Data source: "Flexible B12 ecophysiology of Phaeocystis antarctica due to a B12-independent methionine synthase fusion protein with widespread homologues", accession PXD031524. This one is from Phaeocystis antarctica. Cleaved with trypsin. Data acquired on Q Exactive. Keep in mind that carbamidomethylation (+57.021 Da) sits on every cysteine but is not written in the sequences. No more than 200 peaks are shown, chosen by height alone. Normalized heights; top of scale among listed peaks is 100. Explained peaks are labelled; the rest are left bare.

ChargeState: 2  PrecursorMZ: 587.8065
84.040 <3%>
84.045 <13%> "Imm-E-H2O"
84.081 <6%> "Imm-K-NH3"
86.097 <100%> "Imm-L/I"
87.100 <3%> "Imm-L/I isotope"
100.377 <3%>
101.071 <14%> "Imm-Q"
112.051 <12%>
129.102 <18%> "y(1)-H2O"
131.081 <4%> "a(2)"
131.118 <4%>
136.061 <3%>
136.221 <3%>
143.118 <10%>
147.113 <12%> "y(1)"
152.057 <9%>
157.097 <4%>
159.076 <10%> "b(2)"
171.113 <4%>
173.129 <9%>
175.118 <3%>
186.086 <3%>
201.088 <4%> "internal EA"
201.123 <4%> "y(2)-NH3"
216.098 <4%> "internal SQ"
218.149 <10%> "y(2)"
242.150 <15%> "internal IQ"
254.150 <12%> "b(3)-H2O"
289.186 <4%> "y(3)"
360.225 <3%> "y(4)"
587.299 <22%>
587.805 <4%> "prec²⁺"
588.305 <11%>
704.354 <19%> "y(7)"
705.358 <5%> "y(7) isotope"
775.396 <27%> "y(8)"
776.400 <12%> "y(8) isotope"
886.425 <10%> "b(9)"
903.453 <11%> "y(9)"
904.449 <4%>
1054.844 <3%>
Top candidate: ASIQASQEAAAK
Probability: 99%
Modified residues: none
Theoretical neutral mass: 1173.5990 Da
Bond coverage: 8 of 11
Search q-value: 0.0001
Order taken from the database: A1-S2, S6-E8